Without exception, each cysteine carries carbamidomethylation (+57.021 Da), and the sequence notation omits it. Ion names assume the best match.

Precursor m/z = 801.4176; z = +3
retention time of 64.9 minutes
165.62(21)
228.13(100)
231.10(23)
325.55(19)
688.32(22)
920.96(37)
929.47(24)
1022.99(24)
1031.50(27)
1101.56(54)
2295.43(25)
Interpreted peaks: 228.13 b2, 929.47 b9, 1022.99 y20-NH3^2, 1031.50 y20^2, 1101.56 b11
Shortlist:
- INLPSESSTTATVTASALAQHFR (toss-up)
Observed mass: 2401.231 Da

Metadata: Biological source: Aspergillus brasiliensis CBS 101740. Sample conditions: strain: CBS 101740; material: conidia; treatment: pulsed light; dose: 1.24 J/cm2. Cleaved with trypsin. Instrument: Q Exactive HF.